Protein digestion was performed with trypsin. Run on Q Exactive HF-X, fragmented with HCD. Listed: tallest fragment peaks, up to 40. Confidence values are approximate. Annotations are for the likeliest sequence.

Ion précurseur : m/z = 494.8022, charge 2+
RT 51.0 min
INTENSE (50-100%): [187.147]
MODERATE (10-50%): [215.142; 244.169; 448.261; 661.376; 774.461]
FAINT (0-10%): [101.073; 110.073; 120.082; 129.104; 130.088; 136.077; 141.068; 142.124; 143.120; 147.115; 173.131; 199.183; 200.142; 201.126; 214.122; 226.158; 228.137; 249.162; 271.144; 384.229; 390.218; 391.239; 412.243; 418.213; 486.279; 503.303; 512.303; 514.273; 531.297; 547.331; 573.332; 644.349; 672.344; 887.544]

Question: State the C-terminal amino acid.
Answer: Lysine, i.e. K.

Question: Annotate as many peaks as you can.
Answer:
mz,ion
120.08,imm F
129.10,y1-H2O
130.09,y1-NH3
147.12,y1
187.15,a2
200.14,IN-CO internal
214.12,NV internal
215.14,b2
226.16,y2-H2O
228.14,IN internal
244.17,y2
271.14,NVG internal
384.23,INVG internal
391.24,y3
418.21,NVGF internal
448.26,y4
547.33,y5
644.35,y6-NH3
661.38,y6
774.46,y7
887.54,y8

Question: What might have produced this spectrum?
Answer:
  TLINVGFPK, probability 99%

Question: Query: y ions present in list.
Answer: y1, y2, y3, y4, y5, y6, y7 and y8.

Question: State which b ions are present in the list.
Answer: b2.

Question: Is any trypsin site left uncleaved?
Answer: No missed cleavages.